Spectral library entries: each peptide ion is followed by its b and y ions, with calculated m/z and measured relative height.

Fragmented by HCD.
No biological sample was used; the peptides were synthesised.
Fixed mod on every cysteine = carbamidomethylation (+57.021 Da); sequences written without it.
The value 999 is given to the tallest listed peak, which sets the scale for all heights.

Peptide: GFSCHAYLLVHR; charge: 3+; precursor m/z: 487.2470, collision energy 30
156.593 30 y2++
175.119 490 y1
205.097 200 b2
206.127 130 y3++
262.669 100 y4++
292.129 30 b3
312.178 470 y2
319.211 40 y5++
411.246 889 y3
504.791 440 y8++
524.330 819 y4
584.806 190 y9++
628.322 999 y10++
637.414 400 y5
660.256 120 b6
800.478 450 y6
823.319 260 b7
871.515 440 y7
936.403 200 b8
1008.574 130 y8
1049.487 40 b9

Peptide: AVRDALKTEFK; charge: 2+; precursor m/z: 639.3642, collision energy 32
147.113 430 y1
171.113 40 b2
294.181 999 y2
327.214 90 b3
377.732 40 b7++
423.224 130 y3
428.256 80 b8++
442.241 160 b4
492.777 230 b9++
513.278 100 b5
524.271 260 y4
554.311 30 y9++
566.311 260 b10++
626.362 490 b6
652.366 50 y5
754.457 599 b7
836.488 60 y7
855.505 100 b8
951.515 40 y8
984.547 709 b9
1131.616 230 b10

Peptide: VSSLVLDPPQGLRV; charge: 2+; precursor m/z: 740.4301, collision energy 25
187.108 10 b2
274.140 30 b3
274.187 30 y2
383.732 40 y7++
387.224 220 b4
444.293 30 y4
486.292 180 b5
599.376 70 b6
669.404 30 y6
714.403 150 b7
766.457 999 y7
881.484 220 y8
994.568 250 y9
1093.636 100 y10
1206.720 10 y11

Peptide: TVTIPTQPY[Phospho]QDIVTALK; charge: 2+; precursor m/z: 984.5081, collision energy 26
201.123 40 b2
302.171 150 b3
415.255 40 b4
432.282 20 y4
614.305 40 y10++
678.334 10 y11++
741.414 10 b7
777.384 999 y13++
833.926 100 y14++
884.450 10 y15++
1227.602 250 y10
1456.708 10 y12
1553.761 280 y13

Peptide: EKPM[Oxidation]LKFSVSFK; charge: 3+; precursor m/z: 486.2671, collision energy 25
147.113 51 y1
551.802 26 y9++
567.314 77 y5
600.328 999 y10++
714.382 77 y6

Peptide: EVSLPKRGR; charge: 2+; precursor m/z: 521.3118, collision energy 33
175.119 619 y1
229.118 200 b2
307.198 330 y5++
316.150 370 b3
363.740 210 y6++
407.256 480 y7++
456.791 999 y8++
613.389 559 y5
813.505 450 y7
867.505 140 b8

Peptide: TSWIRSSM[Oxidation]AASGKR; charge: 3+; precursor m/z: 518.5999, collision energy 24
175.119 20 y1
189.087 240 b2
224.137 10 y4++
259.656 20 y5++
295.174 20 y6++
360.235 30 y3
368.692 20 y7++
375.166 40 b3
447.267 150 y4
483.229 40 b8++
488.250 20 b4
518.305 50 y5
518.748 420 b9++
533.775 140 y10++
554.266 20 b10++
589.342 70 y6
590.317 370 y11++
683.356 999 y12++
726.872 200 y13++
818.416 10 b7

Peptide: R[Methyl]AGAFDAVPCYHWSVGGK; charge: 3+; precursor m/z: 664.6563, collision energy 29
147.113 20 y1
204.134 10 y2
261.156 80 y3
316.661 70 b6++
352.180 100 b7++
360.224 10 y4
370.220 30 b4
385.701 20 y7++
401.714 10 b8++
447.256 50 y5
517.288 20 b5
547.248 30 y9++
595.774 999 y10++
632.315 430 b6
633.336 110 y6
645.308 40 y11++
680.317 60 b12++
680.827 40 y12++
703.352 759 b7
770.394 80 y7
773.356 20 b13++
802.421 539 b8
816.872 50 b14++
894.917 30 b16++
923.428 10 b17++
933.458 100 y8
1093.488 70 y9
1190.541 819 y10
1222.567 40 b11

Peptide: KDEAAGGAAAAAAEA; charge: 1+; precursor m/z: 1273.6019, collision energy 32
244.129 170 b2
373.172 110 b3
444.209 280 b4
515.246 460 b5
572.267 150 b6
629.289 270 b7
700.326 749 b8
771.363 819 b9
842.400 999 b10
913.437 859 b11
984.474 919 b12
1055.512 460 b13
1184.554 230 b14

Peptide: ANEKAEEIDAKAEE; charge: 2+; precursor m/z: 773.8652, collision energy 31
148.060 492 y1
186.087 464 b2
277.103 197 y2
315.130 999 b3
348.140 239 y3
476.235 633 y4
547.272 774 y5
635.817 535 b12++
643.305 295 b6
662.299 450 y6
700.339 760 b13++
772.347 253 b7
775.383 352 y7
885.431 380 b8
904.426 239 y8
1000.458 549 b9
1033.468 506 y9
1071.495 492 b10
1104.505 718 y10

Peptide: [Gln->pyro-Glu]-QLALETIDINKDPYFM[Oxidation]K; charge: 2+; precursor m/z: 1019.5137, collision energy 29
147.113 60 y1
294.148 280 y2
296.160 110 b3
409.245 430 b4
441.217 220 y3
538.287 300 b5
586.294 60 y9++
604.280 30 y4
639.335 270 b6
643.808 40 y10++
669.351 10 b12++
700.350 50 y11++
701.333 999 y5
717.877 40 b13++
750.874 110 y12++
815.395 70 y13++
816.360 120 y6
867.446 60 b8
871.937 40 y14++
872.943 30 b15++
907.456 20 y15++
944.455 70 y7
980.530 30 b9
1058.498 160 y8
1171.582 80 y9
1286.609 200 y10
1337.695 509 b12
1399.693 80 y11
1500.740 100 y12
1597.811 50 b14
1629.783 30 y13
1744.879 20 b15

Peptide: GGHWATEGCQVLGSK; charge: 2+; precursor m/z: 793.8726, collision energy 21
147.113 170 y1
252.109 589 b3
291.166 420 y3
404.250 290 y4
438.188 589 b4
503.319 110 y5
509.226 709 b5
610.273 260 b6
736.851 999 y13++
739.316 490 b7
765.362 280 y14++
848.429 539 y8
977.472 260 y9
1078.520 809 y10
1149.557 799 y11
1183.495 210 b11
1296.579 410 b12
1335.636 480 y12
1440.632 130 b14

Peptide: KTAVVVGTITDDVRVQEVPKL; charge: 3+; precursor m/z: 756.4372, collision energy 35
132.102 62 y1
230.150 125 b2
260.197 416 y2
301.187 83 b3
357.250 999 y3
400.255 229 b4
456.318 62 y4
499.324 291 b5
534.332 83 y9++
585.361 21 y5
598.392 125 b6
655.414 42 b7
699.883 21 y12++
728.412 42 b14++
756.461 604 b8
835.460 83 y15++
841.975 21 b16++
884.994 62 y16++
906.497 125 b17++
934.528 42 y17++
956.031 62 b18++
968.589 42 y8
1067.657 104 y9
1200.647 42 b12
1398.759 42 y12